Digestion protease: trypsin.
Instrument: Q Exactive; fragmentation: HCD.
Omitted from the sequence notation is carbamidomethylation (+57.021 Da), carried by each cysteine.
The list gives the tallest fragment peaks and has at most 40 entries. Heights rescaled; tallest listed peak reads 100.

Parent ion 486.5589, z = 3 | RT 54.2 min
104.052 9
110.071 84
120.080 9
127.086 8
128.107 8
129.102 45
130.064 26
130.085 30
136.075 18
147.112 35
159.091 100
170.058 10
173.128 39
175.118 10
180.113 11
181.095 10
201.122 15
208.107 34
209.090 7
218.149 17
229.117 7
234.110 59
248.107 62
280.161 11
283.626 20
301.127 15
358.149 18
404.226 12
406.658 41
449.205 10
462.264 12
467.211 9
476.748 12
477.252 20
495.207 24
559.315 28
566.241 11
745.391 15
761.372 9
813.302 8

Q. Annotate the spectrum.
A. 147.112 y1 +K | 218.149 y2 +A | 404.226 y3 +W | 761.372 y6 +DIE | 301.127 b2 +HY | 358.149 b3 +G | 495.207 b4 +H | 248.107 b4^2 | 566.241 b5 +A | 283.626 b5^2 | 406.658 b7^2 +MD | 129.102 y1-H2O | 130.085 y1-NH3 | 201.122 y2-NH3 | 467.211 a4 | 229.117 int(DI) | 104.052 imm(M) | 110.071 imm(H) | 136.075 imm(Y) | 159.091 imm(W)

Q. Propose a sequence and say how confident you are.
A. HYGHAMDIEWAK, firm

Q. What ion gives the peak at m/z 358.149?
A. Peak m/z 358.149 -> b3: the first 3 residues (HYG), charge 1+.

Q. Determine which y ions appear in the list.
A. y1, y2, y3 and y6.

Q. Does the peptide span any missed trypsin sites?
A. The peptide contains none.

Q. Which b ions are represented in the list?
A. b2, b3, b4, b5 and b7.